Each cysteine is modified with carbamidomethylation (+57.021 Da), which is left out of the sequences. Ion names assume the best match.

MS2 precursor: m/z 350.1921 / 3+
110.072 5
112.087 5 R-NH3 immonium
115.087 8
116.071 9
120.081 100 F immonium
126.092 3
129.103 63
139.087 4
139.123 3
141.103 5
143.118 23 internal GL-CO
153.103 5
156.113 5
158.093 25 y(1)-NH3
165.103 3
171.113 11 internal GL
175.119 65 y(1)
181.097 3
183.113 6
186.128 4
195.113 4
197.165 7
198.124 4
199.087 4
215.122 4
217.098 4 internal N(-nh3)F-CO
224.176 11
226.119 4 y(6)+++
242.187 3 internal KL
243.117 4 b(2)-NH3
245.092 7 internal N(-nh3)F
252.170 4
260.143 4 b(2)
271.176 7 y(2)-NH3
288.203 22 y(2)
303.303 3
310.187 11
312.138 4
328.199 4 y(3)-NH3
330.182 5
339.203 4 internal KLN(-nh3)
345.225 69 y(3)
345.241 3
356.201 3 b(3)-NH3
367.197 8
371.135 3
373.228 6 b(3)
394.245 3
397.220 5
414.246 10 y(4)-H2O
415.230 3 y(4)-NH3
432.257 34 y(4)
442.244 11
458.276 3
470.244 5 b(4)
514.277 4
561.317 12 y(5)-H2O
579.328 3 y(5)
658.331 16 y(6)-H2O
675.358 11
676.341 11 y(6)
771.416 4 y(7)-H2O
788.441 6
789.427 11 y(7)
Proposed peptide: MKLN(-nh3)FSGLR - 90%
Modifications: ammonia loss on N4; Precursor mass error: +0.9 ppm; Intensity explained: 66%; Cleavages seen: 7 of 8; Taxon: Mus musculus; Neutral mass: 1047.554 Da

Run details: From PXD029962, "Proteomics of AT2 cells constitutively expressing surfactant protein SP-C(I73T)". Source species: Mus musculus. The sample: strain: C57BL/6J; material: isolated lung alveolar type 2 cells; genotype: wild type (WT/CreERT). The proteins were cleaved with trypsin. Measured on Q Exactive HF (HCD).